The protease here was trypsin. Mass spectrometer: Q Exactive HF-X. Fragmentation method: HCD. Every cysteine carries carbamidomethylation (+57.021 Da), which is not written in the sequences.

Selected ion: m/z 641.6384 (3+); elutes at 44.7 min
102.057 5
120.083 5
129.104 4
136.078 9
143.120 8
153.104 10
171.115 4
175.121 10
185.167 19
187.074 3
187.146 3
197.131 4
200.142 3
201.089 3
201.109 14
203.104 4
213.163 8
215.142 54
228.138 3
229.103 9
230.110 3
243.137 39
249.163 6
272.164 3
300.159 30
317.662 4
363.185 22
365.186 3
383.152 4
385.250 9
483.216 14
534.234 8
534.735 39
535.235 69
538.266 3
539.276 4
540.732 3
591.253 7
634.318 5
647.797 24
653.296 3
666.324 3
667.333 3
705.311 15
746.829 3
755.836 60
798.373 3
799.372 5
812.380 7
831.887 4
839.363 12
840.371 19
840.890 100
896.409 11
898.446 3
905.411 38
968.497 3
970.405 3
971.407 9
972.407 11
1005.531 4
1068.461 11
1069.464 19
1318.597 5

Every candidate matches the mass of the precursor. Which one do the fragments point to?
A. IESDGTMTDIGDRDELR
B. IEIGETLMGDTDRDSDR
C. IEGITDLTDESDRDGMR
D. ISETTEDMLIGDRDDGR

The answer is C. In terms of matched b and y ions, the counts are 4 for A, 5 for B, 15 for C and 3 for D.

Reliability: almost certain
Peak assignments: 102.057 [immonium E]; 143.120 [internal GI-CO]; 171.115 [internal GI]; 175.121 [y1]; 187.074 [internal EG]; 215.142 [a2]; 243.137 [b2]; 272.164 [a3]; 300.159 [b3]; 317.662 [y5^2]; 363.185 [y3]; 483.216 [y8^2]; 540.732 [y9^2]; 591.253 [y10^2]; 634.318 [y5]; 647.797 [y11^2]; 705.311 [y12^2]; 746.829 [y13-H2O^2]; 755.836 [y13^2]; 812.380 [y14^2]; 831.887 [y15-H2O^2]; 840.890 [y15^2]; 896.409 [y16-H2O^2]; 905.411 [y16^2]
Another precursor seems to contribute: LVPMGEDFSER (2+), giving 213.163 [b2]; 538.266 [y4]; 653.296 [y5]; 839.363 [y7]; 970.405 [y8]